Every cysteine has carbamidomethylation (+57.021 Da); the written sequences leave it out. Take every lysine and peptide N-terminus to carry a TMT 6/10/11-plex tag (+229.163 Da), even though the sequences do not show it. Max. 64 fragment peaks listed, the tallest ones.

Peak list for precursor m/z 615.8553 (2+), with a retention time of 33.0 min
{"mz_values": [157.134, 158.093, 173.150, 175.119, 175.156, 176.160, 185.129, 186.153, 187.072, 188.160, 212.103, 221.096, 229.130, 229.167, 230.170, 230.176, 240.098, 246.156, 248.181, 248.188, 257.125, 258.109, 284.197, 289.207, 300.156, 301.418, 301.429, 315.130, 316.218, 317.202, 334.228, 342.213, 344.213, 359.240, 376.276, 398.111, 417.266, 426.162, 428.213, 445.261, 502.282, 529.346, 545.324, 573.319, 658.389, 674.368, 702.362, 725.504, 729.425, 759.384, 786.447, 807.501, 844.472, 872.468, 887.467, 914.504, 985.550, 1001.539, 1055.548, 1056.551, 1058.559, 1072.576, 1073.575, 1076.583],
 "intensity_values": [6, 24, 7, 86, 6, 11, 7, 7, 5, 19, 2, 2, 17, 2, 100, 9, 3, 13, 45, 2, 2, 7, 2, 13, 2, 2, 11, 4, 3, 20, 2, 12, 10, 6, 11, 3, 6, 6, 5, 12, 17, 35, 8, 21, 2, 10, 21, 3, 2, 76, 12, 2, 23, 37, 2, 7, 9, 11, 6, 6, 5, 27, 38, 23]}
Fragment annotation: y1 +R 175.119 | y2 +A 246.156 | y3 +L 359.240 | y5 +GL 529.346 | y6 +E 658.389 | y7 +A 729.425 | y8 +G 786.447 | y9 +Q 914.504 | b1 +S 317.202 | b2 +Q 445.261 | b3 +G 502.282 | b4 +A 573.319 | b5 +E 702.362 | b6 +G 759.384 | b7 +L 872.468 | b8 +L 985.550 | y1-NH3 158.093 | y2-NH3 229.130 | y3-NH3 342.213 | a1 289.207 | a2 417.266 | a4 545.324 | a5 674.368 | a7 844.472 | internal LA-CO 157.134 | internal LA 185.129 | internal EG 187.072 | internal GAE-H2O 240.098 | internal QGA 257.125 | internal GAE 258.109 | internal GLL 284.197 | internal EGL 300.156 | internal GAEG 315.130 | cleaved tag 230.170
Plausible peptides:
1. SQGAEGLLAR	confident, 99%
Mods: only the fixed ones; Chemical formula: C49[13C]4H92N15[15N]O17; Theoretical neutral mass: 1229.6931 Da; Error: +2.4 ppm; Bonds covered: 9 of 9; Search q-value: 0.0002; Protein's organism: Mus musculus; Neutral mass: 1229.696 Da; Residues whose order the peaks leave open: none

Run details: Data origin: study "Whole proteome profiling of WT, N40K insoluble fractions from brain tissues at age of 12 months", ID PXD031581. The sample originates from Mus musculus. Experimental condition: run type: fraction series; material: hippocampus; time: 12 months of age; extract: RIPA-insoluble fraction (8 M urea, 2% SDS); tmt mix: wild type and N40K transgenic; fraction: 36. Digest: trypsin. Measured on Q Exactive HF (HCD).